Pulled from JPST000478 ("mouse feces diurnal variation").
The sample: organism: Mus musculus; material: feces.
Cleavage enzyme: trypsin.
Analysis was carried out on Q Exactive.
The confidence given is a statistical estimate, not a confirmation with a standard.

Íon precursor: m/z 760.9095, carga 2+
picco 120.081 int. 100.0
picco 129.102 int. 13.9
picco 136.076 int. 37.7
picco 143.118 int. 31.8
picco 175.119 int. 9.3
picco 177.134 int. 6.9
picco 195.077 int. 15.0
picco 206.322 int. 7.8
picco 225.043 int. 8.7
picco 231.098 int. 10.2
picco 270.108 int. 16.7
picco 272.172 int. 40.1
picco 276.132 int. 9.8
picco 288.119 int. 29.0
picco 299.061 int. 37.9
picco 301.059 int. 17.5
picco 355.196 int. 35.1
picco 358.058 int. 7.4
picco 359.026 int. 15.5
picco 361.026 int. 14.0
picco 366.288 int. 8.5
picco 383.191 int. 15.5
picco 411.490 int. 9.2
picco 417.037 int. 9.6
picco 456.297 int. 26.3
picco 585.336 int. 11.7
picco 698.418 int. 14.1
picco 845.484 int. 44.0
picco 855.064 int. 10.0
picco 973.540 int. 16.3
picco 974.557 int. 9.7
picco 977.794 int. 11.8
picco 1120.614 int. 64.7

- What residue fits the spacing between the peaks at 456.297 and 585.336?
  The gap amounts to 129.039; the matching residue is glutamate (E) at residue mass 129.043.

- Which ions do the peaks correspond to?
  175.119: y1 +R
272.172: y2 +P
456.297: y4 +AL
585.336: y5 +E
698.418: y6 +L
845.484: y7 +F
973.540: y8 +Q
1120.614: y9 +F
231.098: b2 +ET
288.119: b3 +G
270.108: b3-H2O
383.191: b4-H2O
276.132: FQ internal
120.081: imm F

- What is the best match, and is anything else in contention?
  - ETGIFQFLEALPR, probability 99%

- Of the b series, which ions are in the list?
  b2 and b3.

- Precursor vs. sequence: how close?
  The calculated m/z is 760.9090, so the error is +0.6 ppm.

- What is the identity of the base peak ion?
  m/z 120.081 is labelled imm F, which refers to the immonium ion of phenylalanine.